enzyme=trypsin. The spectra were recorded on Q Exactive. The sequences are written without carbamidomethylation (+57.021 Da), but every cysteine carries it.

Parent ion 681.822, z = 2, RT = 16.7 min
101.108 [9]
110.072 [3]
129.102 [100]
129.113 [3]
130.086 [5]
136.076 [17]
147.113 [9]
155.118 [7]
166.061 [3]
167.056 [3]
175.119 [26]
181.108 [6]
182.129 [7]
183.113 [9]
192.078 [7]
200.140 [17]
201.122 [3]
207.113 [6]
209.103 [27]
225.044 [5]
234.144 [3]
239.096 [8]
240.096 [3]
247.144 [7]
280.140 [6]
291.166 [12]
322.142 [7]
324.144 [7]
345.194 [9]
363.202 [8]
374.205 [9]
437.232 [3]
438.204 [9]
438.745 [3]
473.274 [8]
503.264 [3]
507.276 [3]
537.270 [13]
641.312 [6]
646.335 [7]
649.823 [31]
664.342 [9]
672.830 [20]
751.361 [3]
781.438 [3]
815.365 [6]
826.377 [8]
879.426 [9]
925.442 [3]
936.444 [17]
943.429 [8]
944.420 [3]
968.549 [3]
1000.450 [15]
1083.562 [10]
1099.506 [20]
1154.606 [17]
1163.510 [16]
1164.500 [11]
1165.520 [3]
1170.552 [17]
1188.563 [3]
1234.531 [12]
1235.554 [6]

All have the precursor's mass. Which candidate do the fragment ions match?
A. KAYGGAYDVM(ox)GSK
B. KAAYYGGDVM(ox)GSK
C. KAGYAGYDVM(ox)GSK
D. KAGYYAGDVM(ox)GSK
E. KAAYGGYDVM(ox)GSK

Best fit: A
Matched b and y ions: 14 for A, 10 for B, 12 for C, 11 for D and 11 for E.

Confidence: near certain, 99%
Peak identities: 101.108 [a1], 129.102 [y1-H2O], 130.086 [y1-NH3], 136.076 [Imm-Y], 147.113 [y1], 182.129 [b2-H2O], 183.113 [b2-NH3], 200.140 [b2], 234.144 [y2], 291.166 [y3], 345.194 [b3-H2O], 363.202 [b3], 374.205 [y4-CH4SO], 438.204 [y4], 473.274 [y5-CH4SO], 537.270 [y5], 649.823 [precursor-CH4SO²⁺], 751.361 [y7-CH4SO], 815.365 [y7], 826.377 [b8], 879.426 [y9-CH4SO], 925.442 [b9], 936.444 [y10-CH4SO], 943.429 [y9], 1000.450 [y10], 1099.506 [y11-CH4SO], 1163.510 [y11], 1170.552 [y12-CH4SO], 1234.531 [y12]